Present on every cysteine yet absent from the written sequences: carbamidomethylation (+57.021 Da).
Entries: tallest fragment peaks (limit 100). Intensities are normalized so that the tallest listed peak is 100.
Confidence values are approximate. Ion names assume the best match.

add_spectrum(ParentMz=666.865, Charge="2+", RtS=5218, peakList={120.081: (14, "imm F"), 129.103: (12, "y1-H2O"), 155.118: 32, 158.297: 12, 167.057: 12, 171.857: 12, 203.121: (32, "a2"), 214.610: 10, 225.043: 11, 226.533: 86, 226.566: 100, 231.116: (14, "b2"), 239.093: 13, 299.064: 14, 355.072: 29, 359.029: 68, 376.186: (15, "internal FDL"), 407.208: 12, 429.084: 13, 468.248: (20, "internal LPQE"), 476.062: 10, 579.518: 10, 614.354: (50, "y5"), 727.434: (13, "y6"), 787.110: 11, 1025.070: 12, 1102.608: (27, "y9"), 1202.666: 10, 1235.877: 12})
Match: VMFDLLPQELK [0.90]
Calculated monoisotopic mass: 1331.7159 Da
Bond coverage: 3 of 10
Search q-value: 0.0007
Protein: TauD/TfdA-like domain-containing protein (FOMPIDRAFT_63970, S8DJ16)
Residues: 209-219
Precursor neutral mass: 1331.715 Da

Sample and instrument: Taxonomy: Fomitopsis pinicola. Digest: trypsin. Acquisition was done on Orbitrap Exploris 480.